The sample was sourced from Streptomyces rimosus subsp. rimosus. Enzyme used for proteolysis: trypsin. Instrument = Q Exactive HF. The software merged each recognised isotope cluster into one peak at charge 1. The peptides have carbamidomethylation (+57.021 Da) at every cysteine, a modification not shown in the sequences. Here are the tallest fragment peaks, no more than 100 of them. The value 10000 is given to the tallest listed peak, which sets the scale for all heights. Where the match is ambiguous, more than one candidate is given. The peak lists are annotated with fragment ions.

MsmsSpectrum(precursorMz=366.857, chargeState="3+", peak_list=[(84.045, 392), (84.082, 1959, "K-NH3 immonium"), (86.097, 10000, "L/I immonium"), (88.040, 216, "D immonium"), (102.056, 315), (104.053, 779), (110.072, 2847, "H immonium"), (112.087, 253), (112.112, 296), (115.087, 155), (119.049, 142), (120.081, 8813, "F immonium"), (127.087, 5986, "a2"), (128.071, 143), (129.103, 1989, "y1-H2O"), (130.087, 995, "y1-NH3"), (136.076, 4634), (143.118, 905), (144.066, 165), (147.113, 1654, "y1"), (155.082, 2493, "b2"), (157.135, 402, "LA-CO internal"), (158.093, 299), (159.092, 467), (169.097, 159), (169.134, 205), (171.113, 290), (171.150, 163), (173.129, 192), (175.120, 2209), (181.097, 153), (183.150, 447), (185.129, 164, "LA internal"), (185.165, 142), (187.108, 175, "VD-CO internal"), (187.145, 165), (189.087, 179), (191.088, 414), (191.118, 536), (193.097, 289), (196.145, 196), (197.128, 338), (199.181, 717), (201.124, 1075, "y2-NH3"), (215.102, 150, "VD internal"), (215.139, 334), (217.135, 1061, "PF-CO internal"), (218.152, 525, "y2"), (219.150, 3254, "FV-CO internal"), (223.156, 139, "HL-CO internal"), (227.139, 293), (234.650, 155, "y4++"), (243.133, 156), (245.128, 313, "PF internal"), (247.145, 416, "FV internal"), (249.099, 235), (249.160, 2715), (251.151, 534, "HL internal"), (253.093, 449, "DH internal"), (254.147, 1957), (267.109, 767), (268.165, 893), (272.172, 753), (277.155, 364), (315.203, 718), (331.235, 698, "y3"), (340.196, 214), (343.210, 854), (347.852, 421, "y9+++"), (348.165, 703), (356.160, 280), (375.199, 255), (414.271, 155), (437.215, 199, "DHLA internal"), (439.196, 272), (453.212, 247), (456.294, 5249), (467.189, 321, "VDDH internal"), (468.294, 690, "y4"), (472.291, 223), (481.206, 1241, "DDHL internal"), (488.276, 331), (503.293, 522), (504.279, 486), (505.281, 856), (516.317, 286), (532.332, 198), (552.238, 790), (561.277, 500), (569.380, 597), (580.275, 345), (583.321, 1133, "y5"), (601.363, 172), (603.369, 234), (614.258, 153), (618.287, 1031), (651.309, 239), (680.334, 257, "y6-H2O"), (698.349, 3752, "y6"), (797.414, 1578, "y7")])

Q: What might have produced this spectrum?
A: GPFVDDHLAK
Probability: 99%